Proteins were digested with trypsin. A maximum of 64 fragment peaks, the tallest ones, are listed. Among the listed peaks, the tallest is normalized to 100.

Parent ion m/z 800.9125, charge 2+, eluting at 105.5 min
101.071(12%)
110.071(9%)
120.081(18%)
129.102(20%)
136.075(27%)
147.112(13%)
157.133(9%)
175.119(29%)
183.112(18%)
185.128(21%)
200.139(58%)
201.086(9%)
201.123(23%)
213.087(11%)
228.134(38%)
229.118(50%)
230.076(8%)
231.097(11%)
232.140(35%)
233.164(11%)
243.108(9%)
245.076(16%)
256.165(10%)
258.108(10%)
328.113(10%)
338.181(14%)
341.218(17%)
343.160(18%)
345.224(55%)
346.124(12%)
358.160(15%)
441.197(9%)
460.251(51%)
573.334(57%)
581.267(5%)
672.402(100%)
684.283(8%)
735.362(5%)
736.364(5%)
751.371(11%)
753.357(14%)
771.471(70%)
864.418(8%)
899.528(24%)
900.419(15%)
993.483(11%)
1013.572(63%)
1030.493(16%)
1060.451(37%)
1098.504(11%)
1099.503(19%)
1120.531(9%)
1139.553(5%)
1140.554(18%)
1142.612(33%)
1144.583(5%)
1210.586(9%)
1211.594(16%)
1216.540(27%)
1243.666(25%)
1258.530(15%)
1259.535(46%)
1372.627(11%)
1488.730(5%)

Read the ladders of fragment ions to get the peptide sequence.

The neutral mass calculated from the precursor m/z 800.9125 and charge 2+ is 1599.810 Da.

From a start of water plus a proton (19.018), the y ions read from the C-terminal end:
y1 175.119: +156.101 = R
y2 232.140: +57.021 = G
y3 345.224: +113.084 = L/I
y4 460.251: +115.027 = D
y5 573.334: +113.083 = L/I
y6 672.402: +99.068 = V
y7 771.471: +99.069 = V
y8 899.528: +128.057 = Q
y9 1013.572: +114.044 = N
y10 1142.612: +129.040 = E
y11 1243.666: +101.054 = T
What remains between the final y ion and the whole peptide (MH+)? 357.15 = a gap (residues unknown)

The b ions, taken from the N-terminus, build up from a proton (1.007):
b2 229.118: +228.111 = a gap that fits D + L/I, or E + V, or M + P (order open)
b3 358.160: +129.042 = E

What the steps support is [228.111 Da]ETENQVVLDLGR; they leave the rest open. Leu and Ile weigh the same, so both are written L.

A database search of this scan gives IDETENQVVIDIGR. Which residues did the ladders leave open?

228.111 Da is ID, whose residues add up to 228.111.
The peptide's calculated mass is 1599.810 Da.

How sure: 0.99
Peak assignments:
ion	m/z
y1	175.119
y2	232.140
y3	345.224
y4	460.251
y5	573.334
y6	672.402
y7	771.471
y8	899.528
y9	1013.572
y10	1142.612
y11	1243.666
b2	229.118
b3	358.160
y13-H2O++	735.362
b4-H2O	441.197
b6-H2O	684.283
a2	201.123
int(QV-CO)	200.139
int(ET-H2O)	213.087
int(QV)	228.134
int(ET)	231.097
int(NQ)	243.108
int(DE)	245.076
int(DET-H2O)	328.113
int(DET)	346.124
immonium Q	101.071